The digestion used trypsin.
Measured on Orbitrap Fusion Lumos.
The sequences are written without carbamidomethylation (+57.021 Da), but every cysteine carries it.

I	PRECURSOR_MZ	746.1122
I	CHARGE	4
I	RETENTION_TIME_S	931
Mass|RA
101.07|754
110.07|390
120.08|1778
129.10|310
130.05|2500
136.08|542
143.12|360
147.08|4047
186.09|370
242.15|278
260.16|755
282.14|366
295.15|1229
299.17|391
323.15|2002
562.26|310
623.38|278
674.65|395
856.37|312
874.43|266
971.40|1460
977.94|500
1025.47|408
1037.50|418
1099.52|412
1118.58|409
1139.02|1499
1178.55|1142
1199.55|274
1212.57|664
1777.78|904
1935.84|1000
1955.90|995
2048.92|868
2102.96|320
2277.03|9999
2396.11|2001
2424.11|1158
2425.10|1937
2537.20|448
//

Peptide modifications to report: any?
None to report.

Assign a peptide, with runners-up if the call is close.
GAGHPCYLDKPEEWHTGLLDFLQGLQ, 99%

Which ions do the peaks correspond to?
101.07 (a2); 110.07 (imm H); 120.08 (imm F); 130.05 (y1-NH3); 136.08 (imm Y); 147.08 (y1); 186.09 (b3); 242.15 (y2-H2O); 260.16 (y2); 295.15 (a4); 299.17 (y3-H2O); 323.15 (b4); 856.37 (b8); 971.40 (b9); 1139.02 (b20²⁺); 1178.55 (b11-H2O); 1212.57 (b21²⁺); 1777.78 (b15); 1935.84 (b17); 2048.92 (b18); 2277.03 (b20); 2396.11 (a21); 2424.11 (b21); 2425.10 (b21 13C); 2537.20 (b22)

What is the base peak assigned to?
The m/z 2277.03 peak is b20, meaning the first 20 residues (GAGHPCYLDKPEEWHTGLLD), charge 1+.

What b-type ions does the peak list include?
b3, b4, b8, b9, b15, b17, b18, b20, b21 and b22.

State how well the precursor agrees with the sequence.
The theoretical value, m/z 746.1117, yields a relative error of +0.6 ppm.

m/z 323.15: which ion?
mz=323.15; ion=b4; description=the first 4 residues (GAGH), charge 1+